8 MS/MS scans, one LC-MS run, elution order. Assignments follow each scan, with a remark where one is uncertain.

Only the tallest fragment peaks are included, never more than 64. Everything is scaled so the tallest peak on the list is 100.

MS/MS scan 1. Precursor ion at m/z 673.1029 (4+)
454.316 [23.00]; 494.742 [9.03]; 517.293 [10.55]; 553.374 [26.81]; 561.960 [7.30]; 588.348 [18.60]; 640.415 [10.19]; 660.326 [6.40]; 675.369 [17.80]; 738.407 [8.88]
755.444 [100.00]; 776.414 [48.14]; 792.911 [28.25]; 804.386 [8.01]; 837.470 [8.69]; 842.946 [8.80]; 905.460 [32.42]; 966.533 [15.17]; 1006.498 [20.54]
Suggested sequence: RLLAVSDPNQM[Oxidation]KTNVTETSAADLAK
Posterior probability: 90%
Mass error: +2.7 ppm
Explained intensity: 88%
Bonds covered: 11 of 24
Observed mass: 2688.382 Da
Fragment assignments:
517.293	y5+
675.369	y7+
776.414	y8+
905.460	y9+
1006.498	y10+
454.316	b4+
553.374	b5+
640.415	b6+
755.444	b7+
966.533	b9+
792.911	b14++
561.960	b15+++
494.742	y10-H2O++
738.407	b7-NH3+

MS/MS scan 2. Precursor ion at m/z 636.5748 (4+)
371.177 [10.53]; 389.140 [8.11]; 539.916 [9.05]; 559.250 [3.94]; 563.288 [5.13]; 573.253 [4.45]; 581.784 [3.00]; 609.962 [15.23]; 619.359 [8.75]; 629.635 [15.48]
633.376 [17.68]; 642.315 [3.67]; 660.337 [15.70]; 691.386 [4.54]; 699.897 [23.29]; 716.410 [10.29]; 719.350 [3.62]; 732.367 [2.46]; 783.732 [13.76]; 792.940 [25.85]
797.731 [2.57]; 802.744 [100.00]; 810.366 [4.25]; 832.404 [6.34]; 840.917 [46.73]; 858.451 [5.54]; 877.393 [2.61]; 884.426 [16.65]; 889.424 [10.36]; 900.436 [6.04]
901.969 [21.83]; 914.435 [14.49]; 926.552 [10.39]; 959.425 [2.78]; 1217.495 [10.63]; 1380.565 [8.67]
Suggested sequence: HGFRQDSMWQTSRPLPPFSIR
Posterior probability: 90%
Mass error: +1.9 ppm
Explained intensity: 61%
Bonds covered: 9 of 20
Observed mass: 2542.270 Da
Fragment assignments:
619.359	y5+
716.410	y6+
926.552	y8+
699.897	y12++
792.940	y13++
858.451	y14++
901.969	y15++
783.732	y19+++
802.744	y20+++
371.177	b6++
959.425	b8+
573.253	b9++
539.916	b13+++
914.435	b15++
609.962	b15+++
642.315	b16+++
691.386	y12-NH3++
810.366	b7-H2O+

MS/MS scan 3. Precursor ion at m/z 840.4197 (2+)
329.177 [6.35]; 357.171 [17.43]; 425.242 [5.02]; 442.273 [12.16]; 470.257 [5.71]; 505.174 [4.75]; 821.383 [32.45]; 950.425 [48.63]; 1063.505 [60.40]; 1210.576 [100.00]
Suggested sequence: LADGLFLESC[Carbamidomethyl]QEVAK
Posterior probability: 90%
Mass error: +0.7 ppm
Explained intensity: 90%
Bonds covered: 5 of 14
Observed mass: 1678.825 Da
Fragment assignments:
821.383	y7+
950.425	y8+
1063.505	y9+
1210.576	y10+
357.171	b4+
470.257	b5+

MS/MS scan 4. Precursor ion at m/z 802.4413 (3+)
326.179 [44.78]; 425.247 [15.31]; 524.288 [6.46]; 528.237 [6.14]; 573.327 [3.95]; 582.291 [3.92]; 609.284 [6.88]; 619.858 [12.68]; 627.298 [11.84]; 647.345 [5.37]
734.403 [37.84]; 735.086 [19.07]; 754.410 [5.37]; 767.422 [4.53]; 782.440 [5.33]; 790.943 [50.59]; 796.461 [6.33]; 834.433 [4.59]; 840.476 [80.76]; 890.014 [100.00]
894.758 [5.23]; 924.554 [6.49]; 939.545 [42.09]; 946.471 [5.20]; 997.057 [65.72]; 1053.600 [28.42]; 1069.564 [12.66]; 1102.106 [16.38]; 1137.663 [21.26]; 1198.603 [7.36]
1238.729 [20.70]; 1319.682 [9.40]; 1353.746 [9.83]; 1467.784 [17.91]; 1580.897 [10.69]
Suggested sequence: DSPLDVVVINDTGGVKQASHLLK
Posterior probability: 99%
Mass error: +2.4 ppm
Explained intensity: 81%
Bonds covered: 13 of 22
Observed mass: 2404.302 Da
Fragment assignments:
796.461	y7+
924.554	y8+
1137.663	y11+
1238.729	y12+
619.858	y12++
1353.746	y13+
1467.784	y14+
734.403	y14++
1580.897	y15+
790.943	y15++
840.476	y16++
890.014	y17++
939.545	y18++
997.057	y19++
1053.600	y20++
1102.106	y21++
735.086	y21+++
528.237	b5+
627.298	b6+
782.440	y15-NH3++
609.284	b6-H2O+

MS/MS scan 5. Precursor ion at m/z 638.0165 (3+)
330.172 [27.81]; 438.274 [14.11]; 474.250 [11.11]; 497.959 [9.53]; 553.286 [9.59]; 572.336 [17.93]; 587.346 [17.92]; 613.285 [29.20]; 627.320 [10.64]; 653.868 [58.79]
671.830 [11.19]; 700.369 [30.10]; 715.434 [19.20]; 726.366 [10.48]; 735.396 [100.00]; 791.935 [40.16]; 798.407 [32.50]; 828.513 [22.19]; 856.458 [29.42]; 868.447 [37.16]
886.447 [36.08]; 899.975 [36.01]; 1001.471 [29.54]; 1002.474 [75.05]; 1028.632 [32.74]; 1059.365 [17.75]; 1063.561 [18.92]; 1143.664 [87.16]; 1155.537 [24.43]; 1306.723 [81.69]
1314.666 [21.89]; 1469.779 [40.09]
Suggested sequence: LSEIYYDSLLKLTEPK
Posterior probability: 99%
Mass error: +1.9 ppm
Explained intensity: 60%
Bonds covered: 11 of 15
Observed mass: 1911.028 Da
Fragment assignments:
474.250	y4+
587.346	y5+
715.434	y6+
828.513	y7+
1028.632	y9+
1143.664	y10+
572.336	y10++
1306.723	y11+
653.868	y11++
1469.779	y12+
735.396	y12++
791.935	y13++
856.458	y14++
899.975	y15++
330.172	b3+

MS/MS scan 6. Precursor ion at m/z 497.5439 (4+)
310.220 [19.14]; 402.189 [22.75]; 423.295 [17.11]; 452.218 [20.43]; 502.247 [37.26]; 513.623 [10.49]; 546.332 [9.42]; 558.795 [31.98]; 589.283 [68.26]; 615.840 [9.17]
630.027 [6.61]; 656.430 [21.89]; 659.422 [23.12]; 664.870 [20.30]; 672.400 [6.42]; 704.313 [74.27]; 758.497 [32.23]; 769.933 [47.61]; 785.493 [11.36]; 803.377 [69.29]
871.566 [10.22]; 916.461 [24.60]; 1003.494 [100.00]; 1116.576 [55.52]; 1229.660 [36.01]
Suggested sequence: VIVHPLVLLSIVDHYNR
Posterior probability: 99%
Mass error: +2.5 ppm
Explained intensity: 91%
Bonds covered: 12 of 16
Observed mass: 1986.146 Da
Fragment assignments:
452.218	y3+
589.283	y4+
704.313	y5+
803.377	y6+
402.189	y6++
916.461	y7+
1003.494	y8+
502.247	y8++
1116.576	y9+
558.795	y9++
1229.660	y10+
664.870	y11++
769.933	y13++
513.623	y13+++
630.027	y16+++
546.332	b5+
659.422	b6+
758.497	b7+
871.566	b8+
423.295	internal PLVL

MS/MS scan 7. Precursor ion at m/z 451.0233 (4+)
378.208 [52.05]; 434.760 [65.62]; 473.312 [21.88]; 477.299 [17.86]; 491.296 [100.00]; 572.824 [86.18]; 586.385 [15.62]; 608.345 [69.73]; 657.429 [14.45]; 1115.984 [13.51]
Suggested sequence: RRALEEILYALVVQK
Posterior probability: 90%
Mass error: +1.1 ppm
Explained intensity: 93%
Bonds covered: 6 of 14
Observed mass: 1800.064 Da
Fragment assignments:
473.312	y4+
586.385	y5+
657.429	y6+
378.208	b6++
434.760	b7++
491.296	b8++
572.824	b9++
608.345	b10++

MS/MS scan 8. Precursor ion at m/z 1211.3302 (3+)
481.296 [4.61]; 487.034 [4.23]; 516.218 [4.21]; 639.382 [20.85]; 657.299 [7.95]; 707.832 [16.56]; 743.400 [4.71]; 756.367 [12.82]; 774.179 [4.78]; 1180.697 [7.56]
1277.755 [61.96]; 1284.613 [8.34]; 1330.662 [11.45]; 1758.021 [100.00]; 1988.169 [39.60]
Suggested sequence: FSDGHIVPDFIADFISIPNGVLPPVLKPGVDISR
Posterior probability: 60%
Observed mass: 3630.969 Da
Fragment assignments:
743.400	y7+
1180.697	y11+
1277.755	y12+
639.382	y12++
1758.021	y17+
657.299	b6+
756.367	b7+
707.832	b13++

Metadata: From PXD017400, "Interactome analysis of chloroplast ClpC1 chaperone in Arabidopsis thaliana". The sample was obtained from Arabidopsis thaliana. The sample: material: rosette leaf, StrepTactin affinity eluate. Proteins were cut into peptides with trypsin. Tandem mass spectra were obtained on Q Exactive.